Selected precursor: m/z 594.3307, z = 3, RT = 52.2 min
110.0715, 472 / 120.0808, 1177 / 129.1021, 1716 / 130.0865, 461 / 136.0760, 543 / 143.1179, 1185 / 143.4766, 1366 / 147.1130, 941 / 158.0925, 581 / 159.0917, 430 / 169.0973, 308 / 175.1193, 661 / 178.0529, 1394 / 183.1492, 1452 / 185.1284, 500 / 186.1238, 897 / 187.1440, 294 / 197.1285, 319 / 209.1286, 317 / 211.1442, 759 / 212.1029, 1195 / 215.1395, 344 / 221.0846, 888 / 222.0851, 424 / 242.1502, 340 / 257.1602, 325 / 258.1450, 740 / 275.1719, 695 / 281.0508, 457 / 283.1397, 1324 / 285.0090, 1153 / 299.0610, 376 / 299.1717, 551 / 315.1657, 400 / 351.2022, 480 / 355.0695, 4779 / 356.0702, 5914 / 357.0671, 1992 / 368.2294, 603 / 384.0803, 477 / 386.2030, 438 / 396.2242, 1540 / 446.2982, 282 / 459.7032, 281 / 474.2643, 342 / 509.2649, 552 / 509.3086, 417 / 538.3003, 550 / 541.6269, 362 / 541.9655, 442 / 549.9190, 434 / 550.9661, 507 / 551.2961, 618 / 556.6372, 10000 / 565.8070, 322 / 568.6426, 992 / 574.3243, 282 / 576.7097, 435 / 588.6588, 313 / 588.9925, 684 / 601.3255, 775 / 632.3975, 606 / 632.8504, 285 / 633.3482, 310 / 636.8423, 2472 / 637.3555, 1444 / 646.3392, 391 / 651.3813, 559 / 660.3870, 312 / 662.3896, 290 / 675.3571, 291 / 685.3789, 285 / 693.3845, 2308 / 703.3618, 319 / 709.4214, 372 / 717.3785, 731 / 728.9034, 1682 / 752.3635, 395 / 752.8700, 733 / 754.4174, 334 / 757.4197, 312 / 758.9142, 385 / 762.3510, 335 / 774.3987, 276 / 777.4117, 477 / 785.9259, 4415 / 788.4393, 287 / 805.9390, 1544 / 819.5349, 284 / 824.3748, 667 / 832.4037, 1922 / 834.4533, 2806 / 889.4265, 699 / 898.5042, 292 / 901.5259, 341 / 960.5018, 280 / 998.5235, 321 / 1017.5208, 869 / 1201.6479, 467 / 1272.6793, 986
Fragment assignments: y_1-H2O (129.10); y_1-NH3 (130.09); y_1 (147.11); a_2 (183.15); b_2 (211.14); y_2-H2O (257.16); y_2-NH3 (258.15); y_2 (275.17); internal PNA (283.14); internal NAI (299.17); a_4 (368.23); y_3-H2O (386.20); b_4 (396.22); y_8++ (509.26); b_5 (509.31); internal PNAIAA (538.30); y_15+++ (556.64); y_9++ (565.81); precursor-NH3+++ (588.66); y_10++ (601.33); b_12++ (632.85); b_12++ isotope (633.35); y_11++ (636.84); y_5 (646.34); b_7 (651.38); y_12++ (693.38); y_6 (717.38); y_13++ (728.90); y_14-NH3++ (777.41); y_14++ (785.93); y_7 (832.40); y_15++ (834.45); y_8 (1017.52); y_10 (1201.65); y_11 (1272.68)
Peptide matches: {"LPNAIAALK[+57.0215]DAELEQK": "55%", "LPNAIAALKD[+57.0215]AELEQK": "10%", "LPNAIAALKDAE[+57.0215]LEQK": "5%", "another sequence or form": "30%"}
Measured neutral mass: 1779.970 Da

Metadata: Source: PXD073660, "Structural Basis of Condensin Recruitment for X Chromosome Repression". The sample originates from Caenorhabditis elegans. Sample conditions: treatment: BS3 cross-linking; dose: 0.5 mM BS3; extract: in-gel trypsin digest of cross-linked bands. Cleaved with trypsin. MS instrument: Orbitrap Ascend.